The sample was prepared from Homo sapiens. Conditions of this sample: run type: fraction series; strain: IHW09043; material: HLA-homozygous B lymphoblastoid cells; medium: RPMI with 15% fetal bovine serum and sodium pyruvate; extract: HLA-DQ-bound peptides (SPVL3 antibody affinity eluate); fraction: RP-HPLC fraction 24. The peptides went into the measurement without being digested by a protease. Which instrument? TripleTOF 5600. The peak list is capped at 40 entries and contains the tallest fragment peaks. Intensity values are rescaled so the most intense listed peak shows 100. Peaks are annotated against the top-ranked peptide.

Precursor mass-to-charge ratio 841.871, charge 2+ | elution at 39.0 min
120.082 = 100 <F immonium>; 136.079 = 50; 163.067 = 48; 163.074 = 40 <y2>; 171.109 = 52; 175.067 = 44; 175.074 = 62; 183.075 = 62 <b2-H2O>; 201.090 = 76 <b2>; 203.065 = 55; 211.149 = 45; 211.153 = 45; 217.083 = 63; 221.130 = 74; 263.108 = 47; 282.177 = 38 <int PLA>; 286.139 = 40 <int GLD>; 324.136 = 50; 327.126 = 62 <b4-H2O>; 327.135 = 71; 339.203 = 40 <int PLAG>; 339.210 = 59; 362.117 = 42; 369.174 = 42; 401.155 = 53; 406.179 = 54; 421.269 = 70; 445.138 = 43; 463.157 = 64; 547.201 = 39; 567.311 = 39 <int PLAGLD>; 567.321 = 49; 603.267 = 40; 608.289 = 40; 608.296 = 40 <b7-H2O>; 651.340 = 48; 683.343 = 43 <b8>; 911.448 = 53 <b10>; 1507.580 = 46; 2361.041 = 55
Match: EAGSPLAGLDMDTFDSG
Match confidence: good, 90%
Lower-ranked matches: -
Explained intensity: 30% | Bond coverage: 4 of 16 | Protein: Interleukin-21 receptor (IL21R, Q9HBE5) | Order not shown by the fragments: E1-A2, G3-G8, L9-D10, M11-D15, S16-G17